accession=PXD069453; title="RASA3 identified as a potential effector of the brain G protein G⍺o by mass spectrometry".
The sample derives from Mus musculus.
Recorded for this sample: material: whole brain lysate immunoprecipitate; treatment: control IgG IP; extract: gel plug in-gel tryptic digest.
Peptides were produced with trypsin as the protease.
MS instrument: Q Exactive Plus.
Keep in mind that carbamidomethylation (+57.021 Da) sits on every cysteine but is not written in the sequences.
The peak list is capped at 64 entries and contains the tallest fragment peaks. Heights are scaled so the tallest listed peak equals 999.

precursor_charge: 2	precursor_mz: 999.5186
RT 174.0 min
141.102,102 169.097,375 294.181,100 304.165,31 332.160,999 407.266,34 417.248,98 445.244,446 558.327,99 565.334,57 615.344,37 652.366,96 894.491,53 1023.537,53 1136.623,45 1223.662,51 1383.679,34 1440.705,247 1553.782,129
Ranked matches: {"(+26)-AAYLLGCSLEELSSAIFK": 0.90}
Theoretical neutral mass: 1997.0180 Da
Matched intensity: 100%
Bonds covered: 13 of 17
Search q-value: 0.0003
From protein: Unconventional myosin-XVIIIa (Myo18a, Q9JMH9)
Protein positions: 698-715
Neutral mass: 1997.023 Da
Marked peaks: [(141.102, "a2"), (169.097, "b2"), (294.181, "y2"), (304.165, "a3"), (332.160, "b3"), (407.266, "y3"), (417.248, "a4"), (445.244, "b4"), (558.327, "b5"), (565.334, "y5"), (615.344, "b6"), (652.366, "y6"), (894.491, "y8"), (1023.537, "y9"), (1136.623, "y10"), (1223.662, "y11"), (1383.679, "y12"), (1440.705, "y13"), (1553.782, "y14")]